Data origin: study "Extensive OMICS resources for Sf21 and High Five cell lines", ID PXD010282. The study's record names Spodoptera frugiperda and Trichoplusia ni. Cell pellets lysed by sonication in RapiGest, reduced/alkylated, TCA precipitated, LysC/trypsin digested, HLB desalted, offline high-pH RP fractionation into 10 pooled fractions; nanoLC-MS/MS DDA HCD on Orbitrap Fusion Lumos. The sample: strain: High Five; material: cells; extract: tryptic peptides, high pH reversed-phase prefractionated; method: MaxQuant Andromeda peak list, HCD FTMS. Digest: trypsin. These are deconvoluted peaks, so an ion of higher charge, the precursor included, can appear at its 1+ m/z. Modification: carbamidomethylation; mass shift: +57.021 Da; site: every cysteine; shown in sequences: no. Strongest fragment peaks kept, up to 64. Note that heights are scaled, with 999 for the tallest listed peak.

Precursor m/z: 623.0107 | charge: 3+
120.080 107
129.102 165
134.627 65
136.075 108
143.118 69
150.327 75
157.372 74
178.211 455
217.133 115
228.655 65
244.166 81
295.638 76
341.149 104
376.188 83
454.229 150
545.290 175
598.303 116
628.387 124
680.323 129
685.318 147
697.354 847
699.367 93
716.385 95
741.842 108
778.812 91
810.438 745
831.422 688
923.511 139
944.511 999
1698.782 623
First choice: DLKPENILLDDQLNVK, probable
Modifications: none
Chemical formula: C82H139N21O28
Calculated mass: 1866.0098 Da
Mass error: +0.2 ppm
Intensity explained: 60%
Backbone bonds with an ion: 5 of 15
Order not shown by the fragments: D1-N6, D11-K16
What each peak is: 944.511 -> y8; 697.354 -> b6; 810.438 -> b7; 831.422 -> y7; 129.102 -> y1-H2O; 454.229 -> internal PENI; 923.511 -> b8; 680.323 -> b6-NH3; 341.149 -> internal PEN; 716.385 -> y6; 699.367 -> y6-NH3